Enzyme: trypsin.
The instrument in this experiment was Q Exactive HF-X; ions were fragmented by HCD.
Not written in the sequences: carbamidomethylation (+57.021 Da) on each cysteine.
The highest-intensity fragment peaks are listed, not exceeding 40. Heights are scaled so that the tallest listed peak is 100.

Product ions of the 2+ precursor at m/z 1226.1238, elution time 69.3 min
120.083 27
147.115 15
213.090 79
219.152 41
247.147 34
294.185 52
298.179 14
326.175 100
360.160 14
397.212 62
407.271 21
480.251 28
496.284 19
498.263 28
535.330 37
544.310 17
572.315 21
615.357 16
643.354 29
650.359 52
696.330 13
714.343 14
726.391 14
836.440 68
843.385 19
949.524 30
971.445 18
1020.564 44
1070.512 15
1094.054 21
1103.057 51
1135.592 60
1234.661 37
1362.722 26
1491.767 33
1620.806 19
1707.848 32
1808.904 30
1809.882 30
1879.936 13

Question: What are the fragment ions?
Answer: 147.115 = y1, 294.185 = y2, 407.271 = y3, 535.330 = y4, 650.359 = y5, 836.440 = y6, 949.524 = y7, 1020.564 = y8, 1135.592 = y9, 1234.661 = y10, 1362.722 = y11, 1491.767 = y12, 1620.806 = y13, 1707.848 = y14, 1808.904 = y15, 1879.936 = y16, 1103.057 = y19^2, 247.147 = b2, 572.315 = b5, 643.354 = b6, 1094.054 = y19-H2O^2, 726.391 = b7-H2O, 219.152 = a2, 615.357 = a6, 213.090 = PD internal, 326.175 = PDL internal, 360.160 = FPD internal, 397.212 = PDLA internal, 498.263 = PDLAT internal, 120.083 = imm(F)

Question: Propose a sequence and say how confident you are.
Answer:
* VFPDLATSEEQVDALWDQIFK - 99%

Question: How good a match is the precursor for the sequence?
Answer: We calculate m/z 1226.1076, so the error is +13.2 ppm.

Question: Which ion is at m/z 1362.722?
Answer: The ion at m/z 1362.722 is y11, corresponding to the last 11 residues (QVDALWDQIFK), charge 1+.